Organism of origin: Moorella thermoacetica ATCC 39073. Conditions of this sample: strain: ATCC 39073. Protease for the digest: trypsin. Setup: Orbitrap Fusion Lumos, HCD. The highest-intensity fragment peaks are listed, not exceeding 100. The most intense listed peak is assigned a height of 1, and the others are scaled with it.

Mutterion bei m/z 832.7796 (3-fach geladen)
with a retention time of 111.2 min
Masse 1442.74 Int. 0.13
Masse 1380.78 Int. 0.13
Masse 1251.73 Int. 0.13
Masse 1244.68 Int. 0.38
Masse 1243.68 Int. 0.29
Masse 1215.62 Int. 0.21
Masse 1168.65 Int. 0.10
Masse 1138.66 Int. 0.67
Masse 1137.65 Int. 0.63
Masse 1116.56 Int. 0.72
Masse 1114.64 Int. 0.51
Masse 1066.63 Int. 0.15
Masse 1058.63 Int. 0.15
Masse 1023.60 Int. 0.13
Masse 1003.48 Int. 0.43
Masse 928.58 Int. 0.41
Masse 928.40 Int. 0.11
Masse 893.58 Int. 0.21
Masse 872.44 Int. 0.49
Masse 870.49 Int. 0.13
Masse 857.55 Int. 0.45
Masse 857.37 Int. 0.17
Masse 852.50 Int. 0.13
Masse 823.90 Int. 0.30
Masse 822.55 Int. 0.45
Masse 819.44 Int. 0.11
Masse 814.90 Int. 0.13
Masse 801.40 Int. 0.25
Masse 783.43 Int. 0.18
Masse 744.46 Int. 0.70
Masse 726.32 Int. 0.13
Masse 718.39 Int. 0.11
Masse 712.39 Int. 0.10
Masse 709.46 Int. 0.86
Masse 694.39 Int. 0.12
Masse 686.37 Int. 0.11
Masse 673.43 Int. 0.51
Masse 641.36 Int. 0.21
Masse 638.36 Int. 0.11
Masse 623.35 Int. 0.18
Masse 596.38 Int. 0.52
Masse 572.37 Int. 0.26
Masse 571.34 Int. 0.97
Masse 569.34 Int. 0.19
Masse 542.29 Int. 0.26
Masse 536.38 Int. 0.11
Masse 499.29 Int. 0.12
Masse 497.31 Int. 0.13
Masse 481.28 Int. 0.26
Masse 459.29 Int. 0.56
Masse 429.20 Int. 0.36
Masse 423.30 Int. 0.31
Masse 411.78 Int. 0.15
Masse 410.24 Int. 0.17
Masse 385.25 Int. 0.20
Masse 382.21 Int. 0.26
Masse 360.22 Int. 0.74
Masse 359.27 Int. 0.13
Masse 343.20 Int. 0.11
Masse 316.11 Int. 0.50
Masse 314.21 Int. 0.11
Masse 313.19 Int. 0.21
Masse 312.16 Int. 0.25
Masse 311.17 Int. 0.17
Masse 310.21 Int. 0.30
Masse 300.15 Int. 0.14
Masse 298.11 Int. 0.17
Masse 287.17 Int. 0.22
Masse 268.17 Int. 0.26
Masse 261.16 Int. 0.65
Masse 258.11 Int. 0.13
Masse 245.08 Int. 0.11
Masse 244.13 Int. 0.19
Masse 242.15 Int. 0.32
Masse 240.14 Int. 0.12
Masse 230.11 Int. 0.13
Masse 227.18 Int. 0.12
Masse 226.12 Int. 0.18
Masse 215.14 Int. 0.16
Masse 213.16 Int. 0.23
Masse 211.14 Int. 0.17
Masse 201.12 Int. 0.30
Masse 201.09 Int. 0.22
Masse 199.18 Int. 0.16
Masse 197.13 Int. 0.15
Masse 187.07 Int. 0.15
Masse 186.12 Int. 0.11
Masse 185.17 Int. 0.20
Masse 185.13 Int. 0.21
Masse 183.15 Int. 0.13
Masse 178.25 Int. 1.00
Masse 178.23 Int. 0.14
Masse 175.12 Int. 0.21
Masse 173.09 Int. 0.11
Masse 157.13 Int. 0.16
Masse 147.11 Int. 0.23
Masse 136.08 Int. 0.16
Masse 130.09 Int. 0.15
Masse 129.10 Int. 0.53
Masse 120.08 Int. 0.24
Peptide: AAVASVAAATQLNLVLMADDPDVLK (prob. 0.90)
Intensity explained: 26%; Precursor neutral mass: 2495.317 Da; Order taken from the database: A1-V3, S5-V6, T10-L12, P21-D22, V23-L24
Marked peaks:
129.10 → y1-H2O
130.09 → y1-NH3
147.11 → y1
226.12 → int(AAT-H2O)
242.15 → b3
244.13 → int(AAT)
312.16 → int(PDV)
313.19 → b4
359.27 → y3
382.21 → b5-H2O
481.28 → b6-H2O
499.29 → b6
571.34 → y5
623.35 → b8-H2O
641.36 → b8
686.37 → y6
694.39 → b9-H2O
712.39 → b9
801.40 → y7
872.44 → y8
1003.48 → y9
1116.56 → y10
1168.65 → b13
1215.62 → y11
1380.78 → b15
1442.74 → y13
Probable co-eluting peptide: TGKPLVIIAEDIEGEALATLVVNK, charge 3, m/z 831.81; its peaks: y2 261.16, b3 287.17, y3 360.22, y4 459.29, b5 497.31, y5 572.37, b6 596.38, y6 673.43, b7 709.46, y7 744.46, b8 822.55, y8 857.55, b9 893.58, y9 928.58, y11 1114.64, b11 1137.65